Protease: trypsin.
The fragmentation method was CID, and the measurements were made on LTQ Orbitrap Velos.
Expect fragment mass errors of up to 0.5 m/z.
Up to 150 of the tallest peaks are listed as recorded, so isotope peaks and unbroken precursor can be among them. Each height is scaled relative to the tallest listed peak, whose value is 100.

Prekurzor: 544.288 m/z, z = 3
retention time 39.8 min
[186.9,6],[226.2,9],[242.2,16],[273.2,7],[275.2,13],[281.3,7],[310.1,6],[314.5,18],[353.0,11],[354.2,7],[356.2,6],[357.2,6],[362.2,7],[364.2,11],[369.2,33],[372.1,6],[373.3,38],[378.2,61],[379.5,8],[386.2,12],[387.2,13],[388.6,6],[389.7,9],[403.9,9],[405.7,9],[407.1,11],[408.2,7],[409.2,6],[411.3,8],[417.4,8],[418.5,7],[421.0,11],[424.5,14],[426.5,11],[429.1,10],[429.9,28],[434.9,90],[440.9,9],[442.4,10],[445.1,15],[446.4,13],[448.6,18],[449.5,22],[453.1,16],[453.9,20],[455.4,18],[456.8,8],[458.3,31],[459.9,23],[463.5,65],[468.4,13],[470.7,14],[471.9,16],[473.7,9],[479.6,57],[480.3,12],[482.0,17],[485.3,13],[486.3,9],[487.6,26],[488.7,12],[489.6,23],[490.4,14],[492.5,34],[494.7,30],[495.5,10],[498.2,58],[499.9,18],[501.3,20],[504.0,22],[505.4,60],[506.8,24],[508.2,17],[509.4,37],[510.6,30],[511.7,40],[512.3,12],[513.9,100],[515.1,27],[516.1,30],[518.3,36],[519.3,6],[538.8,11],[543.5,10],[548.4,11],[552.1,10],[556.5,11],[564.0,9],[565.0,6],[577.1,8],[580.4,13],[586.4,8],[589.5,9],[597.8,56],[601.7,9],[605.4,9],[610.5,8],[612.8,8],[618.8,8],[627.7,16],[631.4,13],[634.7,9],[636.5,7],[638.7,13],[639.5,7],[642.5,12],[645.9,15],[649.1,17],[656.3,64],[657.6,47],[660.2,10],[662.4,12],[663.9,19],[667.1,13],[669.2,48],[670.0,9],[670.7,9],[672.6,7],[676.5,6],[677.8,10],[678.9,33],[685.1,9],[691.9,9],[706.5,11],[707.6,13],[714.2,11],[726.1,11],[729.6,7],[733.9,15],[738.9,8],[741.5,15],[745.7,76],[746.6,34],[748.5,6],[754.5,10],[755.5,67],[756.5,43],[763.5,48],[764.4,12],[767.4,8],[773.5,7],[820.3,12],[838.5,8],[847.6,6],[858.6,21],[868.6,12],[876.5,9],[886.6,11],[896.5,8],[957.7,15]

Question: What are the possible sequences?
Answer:
1) RNGGDGVVLGTGSVSGAK, probability 95%

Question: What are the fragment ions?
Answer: y3 (275.2) | y4 (362.2) | b8 2+ (378.2) | b9 2+ (434.9) | b10 2+ (463.5) | b11 2+ (513.9) | y6 (548.4) | y7 (605.4) | b7 (656.3) | b15 2+ (678.9) | y8 (706.5) | b16 2+ (707.6) | b8 (755.5) | b8 13C (756.5) | y9 (763.5) | y9 13C (764.4) | b9 (868.6) | y10 (876.5)

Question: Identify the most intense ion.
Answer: m/z 513.9 is b11 2+: the first 11 residues (RNGGDGVVLGT), charge 2+.

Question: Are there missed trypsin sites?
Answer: 1, namely after R1.